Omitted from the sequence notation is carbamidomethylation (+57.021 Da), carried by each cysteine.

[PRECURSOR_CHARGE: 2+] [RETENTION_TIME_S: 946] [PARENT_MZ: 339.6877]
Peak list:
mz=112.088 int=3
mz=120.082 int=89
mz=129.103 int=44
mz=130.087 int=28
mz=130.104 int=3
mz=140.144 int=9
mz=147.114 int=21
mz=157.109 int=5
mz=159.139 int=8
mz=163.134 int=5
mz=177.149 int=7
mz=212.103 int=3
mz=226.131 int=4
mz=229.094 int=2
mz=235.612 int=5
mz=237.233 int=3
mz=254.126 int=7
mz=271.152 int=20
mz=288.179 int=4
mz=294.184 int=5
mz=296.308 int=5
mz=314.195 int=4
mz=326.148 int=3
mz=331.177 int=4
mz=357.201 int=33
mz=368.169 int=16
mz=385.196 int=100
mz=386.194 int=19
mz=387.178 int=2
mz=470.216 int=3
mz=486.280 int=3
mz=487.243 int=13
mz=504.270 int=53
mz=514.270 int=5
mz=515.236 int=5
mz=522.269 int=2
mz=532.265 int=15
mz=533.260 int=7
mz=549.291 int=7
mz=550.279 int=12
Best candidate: GRGGGFK (prob. 0.55)
Assignments: 385.20 (b5+), 120.08 (F immonium), 504.27 (a6+), 129.10 (y1-H2O+), 357.20 (a5+), 130.09 (y1-NH3+), 147.11 (y1+), 271.15 (b3+), 368.17 (b5-NH3+), 532.27 (b6+), 254.13 (b3-NH3+), 294.18 (y2+), 515.24 (b6-NH3+), 331.18 (precursor-NH3++), 112.09 (R-NH3 immonium)

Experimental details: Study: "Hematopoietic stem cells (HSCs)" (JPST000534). Organism(s): Mus musculus. Recorded for this sample: material: hematopoietic stem cells. Proteolysis was carried out with trypsin. Instrument = Orbitrap Fusion Lumos.